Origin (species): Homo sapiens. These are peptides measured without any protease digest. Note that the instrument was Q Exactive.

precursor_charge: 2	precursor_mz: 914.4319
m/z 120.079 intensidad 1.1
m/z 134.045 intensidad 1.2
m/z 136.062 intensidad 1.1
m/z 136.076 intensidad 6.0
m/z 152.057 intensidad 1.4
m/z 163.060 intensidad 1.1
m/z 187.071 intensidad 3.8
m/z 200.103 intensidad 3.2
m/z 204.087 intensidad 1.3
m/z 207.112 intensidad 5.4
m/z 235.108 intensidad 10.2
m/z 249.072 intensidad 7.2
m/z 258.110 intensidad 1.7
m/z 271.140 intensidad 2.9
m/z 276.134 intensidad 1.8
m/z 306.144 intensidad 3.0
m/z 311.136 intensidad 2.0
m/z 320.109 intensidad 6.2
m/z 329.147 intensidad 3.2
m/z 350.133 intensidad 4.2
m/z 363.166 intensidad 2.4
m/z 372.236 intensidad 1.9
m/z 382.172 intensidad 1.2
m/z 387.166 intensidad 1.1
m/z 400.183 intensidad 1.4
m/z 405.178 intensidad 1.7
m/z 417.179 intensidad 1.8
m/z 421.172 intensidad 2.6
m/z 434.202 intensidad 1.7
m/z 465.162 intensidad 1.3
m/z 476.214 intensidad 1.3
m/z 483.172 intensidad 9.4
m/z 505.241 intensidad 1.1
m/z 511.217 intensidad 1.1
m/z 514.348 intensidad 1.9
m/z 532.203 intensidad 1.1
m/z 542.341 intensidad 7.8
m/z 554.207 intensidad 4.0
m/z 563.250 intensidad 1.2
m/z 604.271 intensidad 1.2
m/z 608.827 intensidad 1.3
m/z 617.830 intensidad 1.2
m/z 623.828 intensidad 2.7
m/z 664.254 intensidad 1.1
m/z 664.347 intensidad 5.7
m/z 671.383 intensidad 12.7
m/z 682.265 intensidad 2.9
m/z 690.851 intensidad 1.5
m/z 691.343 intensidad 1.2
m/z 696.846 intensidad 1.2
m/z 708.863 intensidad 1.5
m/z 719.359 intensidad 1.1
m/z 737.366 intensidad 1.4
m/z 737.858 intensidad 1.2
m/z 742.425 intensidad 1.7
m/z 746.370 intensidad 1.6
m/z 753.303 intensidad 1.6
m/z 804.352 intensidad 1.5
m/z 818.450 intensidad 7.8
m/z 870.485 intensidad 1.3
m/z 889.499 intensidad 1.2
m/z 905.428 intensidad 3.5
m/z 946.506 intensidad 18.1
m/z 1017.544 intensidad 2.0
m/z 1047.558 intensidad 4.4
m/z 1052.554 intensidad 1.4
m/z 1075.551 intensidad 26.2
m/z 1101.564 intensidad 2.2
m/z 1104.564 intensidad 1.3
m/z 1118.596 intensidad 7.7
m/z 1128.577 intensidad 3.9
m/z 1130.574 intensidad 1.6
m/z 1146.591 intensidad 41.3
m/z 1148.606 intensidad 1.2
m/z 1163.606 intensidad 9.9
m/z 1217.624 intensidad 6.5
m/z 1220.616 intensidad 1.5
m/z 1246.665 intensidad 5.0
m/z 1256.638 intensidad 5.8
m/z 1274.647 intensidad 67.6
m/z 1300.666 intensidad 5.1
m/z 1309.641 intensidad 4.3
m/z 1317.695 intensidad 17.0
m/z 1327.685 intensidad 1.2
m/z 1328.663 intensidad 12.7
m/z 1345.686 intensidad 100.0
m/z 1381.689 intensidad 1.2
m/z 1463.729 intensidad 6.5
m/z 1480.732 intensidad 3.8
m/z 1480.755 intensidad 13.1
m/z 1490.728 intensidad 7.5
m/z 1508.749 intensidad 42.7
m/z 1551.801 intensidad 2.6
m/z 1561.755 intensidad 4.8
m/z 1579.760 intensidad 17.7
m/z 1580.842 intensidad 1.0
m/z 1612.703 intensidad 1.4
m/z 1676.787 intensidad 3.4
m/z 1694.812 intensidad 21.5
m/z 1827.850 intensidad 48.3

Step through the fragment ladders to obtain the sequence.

Neutral precursor mass: 1826.849 Da, from m/z 914.4319 at charge 2+.

We read the y series from the C-terminus, starting from water plus a proton (19.018):
y1 134.045: +115.027 = D
y2 249.072: +115.027 = D
y3 320.109: +71.037 = A
y4 483.172: +163.063 = Y
y5 554.207: +71.035 = A
y6 682.265: +128.058 = Q
y7 753.303: +71.038 = A
Mass difference, last y ion to MH+: 1074.55 = a gap, left open

b-ion series, N-terminus onward, starting at 1.007 (a proton):
b? 372.236: +371.229 = a gap, left open
b? 542.341: +170.105 = a gap consistent with A + V, or G + L/I
b? 671.383: +129.042 = E
b? 818.450: +147.067 = F
b? 946.506: +128.056 = Q
b? 1075.551: +129.045 = E
b? 1146.591: +71.040 = A
b? 1274.647: +128.056 = Q
b? 1345.686: +71.039 = A
b? 1508.749: +163.063 = Y
b? 1694.812: +186.063 = a gap consistent with W, or A + D, or E + G
Going from the last b ion to the whole peptide (MH+ minus water): 115.03 = D

These singly charged ions give only part of the sequence: <371.229><170.105>EFQEAQAYADD.

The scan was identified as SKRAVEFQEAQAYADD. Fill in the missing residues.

Gap 371.229 -> SKR (371.228)
Gap 170.105 -> AV (170.106)
Whole peptide: calculated 1826.844 Da, measured 1826.849.

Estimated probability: 99%
Ion assignments:
| m/z | ion |
|---|---|
| 120.079 | imm. F |
| 134.045 | y1 |
| 136.076 | imm. Y |
| 187.071 | int. AD |
| 200.103 | int. AQ |
| 207.112 | int. AY-28 |
| 235.108 | int. AY |
| 249.072 | y2 |
| 258.110 | int. QE |
| 271.140 | int. AQA |
| 276.134 | int. FQ |
| 306.144 | int. AYA |
| 311.136 | int. QEA-18 |
| 320.109 | y3 |
| 329.147 | int. QEA |
| 350.133 | int. YAD |
| 363.166 | int. QAY |
| 372.236 | b3 |
| 387.166 | int. EFQ-18 |
| 400.183 | int. EAQA |
| 405.178 | int. EFQ |
| 421.172 | int. AYAD |
| 434.202 | int. AQAY |
| 465.162 | y4-18 |
| 476.214 | int. FQEA |
| 483.172 | y4 |
| 514.348 | a5 |
| 542.341 | b5 |
| 554.207 | y5 |
| 664.254 | y6-18 |
| 664.347 | b12-18^2 |
| 671.383 | b6 |
| 682.265 | y6 |
| 746.370 | b13-17^2 |
| 753.303 | y7 |
| 818.450 | b7 |
| 905.428 | precursor-18^2 |
| 946.506 | b8 |
| 1047.558 | a9 |
| 1075.551 | b9 |
| 1118.596 | a10 |
| 1128.577 | b10-18 |
| 1146.591 | b10 |
| 1256.638 | b11-18 |
| 1274.647 | b11 |
| 1317.695 | a12 |
| 1327.685 | b12-18 |
| 1328.663 | b12-17 |
| 1345.686 | b12 |
| 1480.755 | a13 |
| 1490.728 | b13-18 |
| 1508.749 | b13 |
| 1676.787 | b15-18 |
| 1694.812 | b15 |
| 1827.850 | precursor |